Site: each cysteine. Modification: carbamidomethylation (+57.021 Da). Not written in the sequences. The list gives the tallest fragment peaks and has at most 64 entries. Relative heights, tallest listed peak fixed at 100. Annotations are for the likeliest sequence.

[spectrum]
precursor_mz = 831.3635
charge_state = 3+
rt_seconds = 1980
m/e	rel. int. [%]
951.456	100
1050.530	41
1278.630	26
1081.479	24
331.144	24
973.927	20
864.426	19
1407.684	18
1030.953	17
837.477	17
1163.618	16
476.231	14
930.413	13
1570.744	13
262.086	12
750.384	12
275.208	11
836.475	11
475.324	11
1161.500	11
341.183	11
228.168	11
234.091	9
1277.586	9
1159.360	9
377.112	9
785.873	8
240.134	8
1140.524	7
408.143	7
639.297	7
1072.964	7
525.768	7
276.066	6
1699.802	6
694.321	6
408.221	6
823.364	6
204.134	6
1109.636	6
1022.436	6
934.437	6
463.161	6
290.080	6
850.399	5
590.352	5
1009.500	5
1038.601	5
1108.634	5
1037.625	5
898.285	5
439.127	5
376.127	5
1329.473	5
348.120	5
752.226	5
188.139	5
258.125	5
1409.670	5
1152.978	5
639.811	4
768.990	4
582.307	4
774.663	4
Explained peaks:
234.091 → CT-CO internal
262.086 → CT internal
275.208 → y2
276.066 → CD internal
290.080 → CE internal
331.144 → b3
376.127 → CTN internal
377.112 → SCE internal
408.143 → YED internal
463.161 → CTNS internal
475.324 → y4
476.231 → y8^2
525.768 → y9^2
582.307 → y10^2
590.352 → y5
750.384 → y6
774.663 → y19^3
785.873 → y13^2
850.399 → y14^2
864.426 → y7
930.413 → y15^2
934.437 → y8-NH3
951.456 → y8
973.927 → y16^2
1022.436 → y17-NH3^2
1030.953 → y17^2
1050.530 → y9
1072.964 → y18-NH3^2
1081.479 → y18^2
1152.978 → y19-NH3^2
1161.500 → y19^2
1163.618 → y10
1278.630 → y11
1329.473 → b11
1407.684 → y12
1570.744 → y13
1699.802 → y14
Peptide: GLCTNSCEYEDLVSNCDSLKK
Match confidence: almost certain, 99%
PTMs: only the fixed ones | Elemental formula: C100H162N28O40S3 | Precursor mass error: +0.9 ppm | Backbone bonds with an ion: 17 of 20 | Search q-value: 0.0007 | Protein: Cysteine-rich secretory protein 3 (CRISP3, O19010) | Residues: 201-221 | Species: Equus caballus | Precursor neutral mass: 2491.069 Da | Termini: one end was not made by the enzyme

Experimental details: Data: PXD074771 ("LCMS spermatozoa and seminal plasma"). In terms of species, the sample is from Equus caballus. Cleaved with trypsin. Instrument: Q Exactive HF (fragmentation by HCD).